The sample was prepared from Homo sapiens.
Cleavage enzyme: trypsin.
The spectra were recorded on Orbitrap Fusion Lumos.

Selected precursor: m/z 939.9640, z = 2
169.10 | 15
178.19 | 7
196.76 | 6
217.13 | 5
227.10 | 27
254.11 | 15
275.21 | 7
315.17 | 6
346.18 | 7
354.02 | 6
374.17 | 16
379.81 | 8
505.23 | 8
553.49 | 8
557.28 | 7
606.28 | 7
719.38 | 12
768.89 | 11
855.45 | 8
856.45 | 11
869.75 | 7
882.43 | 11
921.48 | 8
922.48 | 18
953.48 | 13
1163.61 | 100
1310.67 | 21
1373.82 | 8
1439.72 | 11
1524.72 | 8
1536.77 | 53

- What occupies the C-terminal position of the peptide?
  Residue: arginine (R).

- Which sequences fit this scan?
  1. SSPAPEFPLAYLTSENR [0.99]

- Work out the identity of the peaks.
  internal PA = 169.10 | internal PE = 227.10 | b3-18 = 254.11 | internal PEF = 374.17 | y4 = 505.23 | y5 = 606.28 | y6 = 719.38 | y13(2+) = 768.89 | y7 = 882.43 | y8 = 953.48 | y10 = 1163.61 | y11 = 1310.67 | y12 = 1439.72 | y13 = 1536.77